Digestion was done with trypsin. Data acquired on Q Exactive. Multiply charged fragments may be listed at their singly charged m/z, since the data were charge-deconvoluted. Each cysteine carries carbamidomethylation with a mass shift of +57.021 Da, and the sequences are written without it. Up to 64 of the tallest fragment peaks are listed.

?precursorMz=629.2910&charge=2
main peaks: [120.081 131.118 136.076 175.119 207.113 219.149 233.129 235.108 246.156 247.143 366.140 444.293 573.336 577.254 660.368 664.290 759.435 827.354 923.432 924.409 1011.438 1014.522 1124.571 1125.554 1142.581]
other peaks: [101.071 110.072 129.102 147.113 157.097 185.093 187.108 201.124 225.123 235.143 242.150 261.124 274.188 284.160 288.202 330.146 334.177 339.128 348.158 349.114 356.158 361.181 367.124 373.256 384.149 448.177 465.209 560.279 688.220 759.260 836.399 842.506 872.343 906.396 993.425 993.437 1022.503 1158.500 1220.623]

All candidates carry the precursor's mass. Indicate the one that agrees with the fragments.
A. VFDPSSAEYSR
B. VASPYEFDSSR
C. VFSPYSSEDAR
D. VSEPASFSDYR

Answer: C
b and y ions matched to peaks: 4 for A, 2 for B, 11 for C and 3 for D.

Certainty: 0.99
Fragment assignments:
120.081,immonium F
136.076,immonium Y
157.097,internal-SP-CO
175.119,y1+
185.093,internal-SP
207.113,internal-FS-CO
219.149,a2+
233.129,internal-PY-CO
235.108,internal-FS
246.156,y2+
247.143,b2+
261.124,internal-PY
330.146,internal-SPY-H2O
334.177,b3+
348.158,internal-SPY
361.181,y3+
577.254,y5+
664.290,y6+
827.354,y7+
906.396,y8-H2O+
924.409,y8+
993.425,y9-H2O+
1011.438,y9+
1158.500,y10+